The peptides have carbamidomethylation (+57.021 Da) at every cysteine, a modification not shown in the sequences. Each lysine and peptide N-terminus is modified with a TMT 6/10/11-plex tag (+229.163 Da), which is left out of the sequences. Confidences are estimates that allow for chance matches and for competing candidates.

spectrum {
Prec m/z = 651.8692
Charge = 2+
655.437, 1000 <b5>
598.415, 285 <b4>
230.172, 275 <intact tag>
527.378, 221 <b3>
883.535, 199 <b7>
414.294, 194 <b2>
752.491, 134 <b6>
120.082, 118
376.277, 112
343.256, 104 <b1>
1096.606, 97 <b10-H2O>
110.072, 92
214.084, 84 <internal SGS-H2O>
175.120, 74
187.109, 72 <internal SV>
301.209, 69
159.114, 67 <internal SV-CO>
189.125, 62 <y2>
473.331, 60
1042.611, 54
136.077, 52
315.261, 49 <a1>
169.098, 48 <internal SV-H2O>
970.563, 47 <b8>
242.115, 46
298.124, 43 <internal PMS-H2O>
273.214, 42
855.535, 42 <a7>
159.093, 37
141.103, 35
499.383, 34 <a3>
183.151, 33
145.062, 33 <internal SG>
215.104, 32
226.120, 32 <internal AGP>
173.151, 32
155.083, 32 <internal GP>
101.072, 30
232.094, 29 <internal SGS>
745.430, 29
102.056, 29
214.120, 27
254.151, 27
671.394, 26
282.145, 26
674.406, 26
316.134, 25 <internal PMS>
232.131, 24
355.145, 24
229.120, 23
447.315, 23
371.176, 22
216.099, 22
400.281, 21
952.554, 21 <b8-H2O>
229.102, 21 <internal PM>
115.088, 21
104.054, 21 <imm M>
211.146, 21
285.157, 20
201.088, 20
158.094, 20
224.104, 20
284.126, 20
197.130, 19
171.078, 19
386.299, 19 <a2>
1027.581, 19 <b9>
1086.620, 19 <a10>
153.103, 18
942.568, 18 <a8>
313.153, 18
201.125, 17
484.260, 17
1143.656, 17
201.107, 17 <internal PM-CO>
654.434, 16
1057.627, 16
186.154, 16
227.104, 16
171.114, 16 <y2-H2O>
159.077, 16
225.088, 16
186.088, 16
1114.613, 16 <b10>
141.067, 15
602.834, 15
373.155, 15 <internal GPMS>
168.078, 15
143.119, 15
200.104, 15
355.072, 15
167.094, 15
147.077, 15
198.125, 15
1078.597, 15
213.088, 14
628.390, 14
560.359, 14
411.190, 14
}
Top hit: IAIAGPMSGSVA
Confidence: 0.99
Chemical formula: C54[13C]4H100N13[15N]O17S; Explained intensity: 65%; Cleavages seen: 10 of 11; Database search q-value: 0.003; Protein match: ABC-type transporter, periplasmic component: HAAT family (livK1, Q0K8G3); Location: 29-40; Organism: Cupriavidus necator; Neutral mass: 1301.724 Da; Stretches of unproven order: V11-A12

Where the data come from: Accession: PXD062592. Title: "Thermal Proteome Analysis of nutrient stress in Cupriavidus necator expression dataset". The sample was obtained from Cupriavidus necator H16. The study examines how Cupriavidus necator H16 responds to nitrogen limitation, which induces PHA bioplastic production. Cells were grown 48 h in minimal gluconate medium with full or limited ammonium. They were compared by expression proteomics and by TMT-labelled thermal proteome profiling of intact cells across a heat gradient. Conditions of this sample: strain: H16; material: cells. Digest: trypsin. Instrument: Q Exactive. The software merged each recognised isotope cluster into one peak at charge 1.